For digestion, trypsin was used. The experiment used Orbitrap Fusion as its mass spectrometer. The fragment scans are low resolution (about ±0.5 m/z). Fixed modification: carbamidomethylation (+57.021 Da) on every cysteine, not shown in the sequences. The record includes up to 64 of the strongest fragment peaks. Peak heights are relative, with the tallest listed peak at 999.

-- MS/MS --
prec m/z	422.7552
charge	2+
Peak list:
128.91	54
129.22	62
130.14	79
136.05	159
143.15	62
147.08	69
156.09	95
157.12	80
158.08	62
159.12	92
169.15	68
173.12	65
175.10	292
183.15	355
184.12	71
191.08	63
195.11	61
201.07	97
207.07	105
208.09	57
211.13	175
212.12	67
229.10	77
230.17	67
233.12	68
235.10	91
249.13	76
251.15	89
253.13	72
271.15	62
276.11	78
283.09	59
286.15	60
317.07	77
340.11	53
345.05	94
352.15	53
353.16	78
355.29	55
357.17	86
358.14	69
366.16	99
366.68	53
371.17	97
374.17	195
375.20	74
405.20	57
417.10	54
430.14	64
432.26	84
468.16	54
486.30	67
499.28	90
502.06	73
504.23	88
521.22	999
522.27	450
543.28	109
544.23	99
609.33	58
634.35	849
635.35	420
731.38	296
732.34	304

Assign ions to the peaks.
175.10 = y1 +R, 374.17 = y3 +QA, 521.22 = y4 +F, 634.35 = y5 +L, 731.38 = y6 +P, 366.16 = y6++, 211.13 = b2 +LP, 229.10 = y2-NH3, 357.17 = y3-NH3, 504.23 = y4-NH3, 183.15 = a2, 522.27 = y4 isotope, 635.35 = y5 isotope

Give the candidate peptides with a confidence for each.
  LPLFQAR (very high, 99%)

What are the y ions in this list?
y1, y3, y4, y5 and y6.